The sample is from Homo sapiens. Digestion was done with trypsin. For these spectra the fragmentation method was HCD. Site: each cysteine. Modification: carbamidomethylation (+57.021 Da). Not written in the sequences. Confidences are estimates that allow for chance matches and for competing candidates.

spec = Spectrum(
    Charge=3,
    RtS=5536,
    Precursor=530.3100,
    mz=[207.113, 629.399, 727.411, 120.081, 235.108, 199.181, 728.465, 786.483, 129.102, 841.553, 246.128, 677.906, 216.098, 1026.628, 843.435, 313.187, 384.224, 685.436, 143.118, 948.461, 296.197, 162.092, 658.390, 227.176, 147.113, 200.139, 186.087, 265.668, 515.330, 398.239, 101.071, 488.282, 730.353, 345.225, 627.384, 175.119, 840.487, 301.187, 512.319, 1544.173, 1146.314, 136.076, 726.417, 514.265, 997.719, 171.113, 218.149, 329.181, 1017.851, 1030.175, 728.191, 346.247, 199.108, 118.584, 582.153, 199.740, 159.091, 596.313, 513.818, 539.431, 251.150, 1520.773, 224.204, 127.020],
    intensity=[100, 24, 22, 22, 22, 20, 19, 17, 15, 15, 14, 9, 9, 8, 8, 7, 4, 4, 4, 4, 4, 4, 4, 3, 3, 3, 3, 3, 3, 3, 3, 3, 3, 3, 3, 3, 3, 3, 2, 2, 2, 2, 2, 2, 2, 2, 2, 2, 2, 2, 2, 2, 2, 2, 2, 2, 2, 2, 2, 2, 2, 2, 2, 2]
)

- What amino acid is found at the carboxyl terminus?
  It is lysine (K).

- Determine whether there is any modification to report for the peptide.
  No, none.

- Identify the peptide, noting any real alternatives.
  1. SFTGGLGQLVVPSKAK, probable

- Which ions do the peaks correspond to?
  y1 at 147.113, y2 at 218.149, y3 at 346.247, y5^2 at 265.668, y6 at 629.399, y7 at 728.465, y8 at 841.553, y10 at 1026.628, y10^2 at 513.818, y13^2 at 627.384, y14^2 at 677.906, b2 at 235.108, y1-18 at 129.102, y2-18 at 200.139, y5-18 at 512.319, b8-18 at 730.353, b9-18 at 843.435, a2 at 207.113, internal-GL-28 at 143.118, internal-GL at 171.113, internal-GQ at 186.087, internal-TGG at 216.098, internal-VVP at 296.197, internal-PSK at 313.187, internal-TGGL at 329.181, internal-PSKA at 384.224, internal-GQLV at 398.239, immonium Q at 101.071, immonium F at 120.081

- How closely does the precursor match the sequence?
  Calculated m/z 530.3068 implies an error of +6.1 ppm.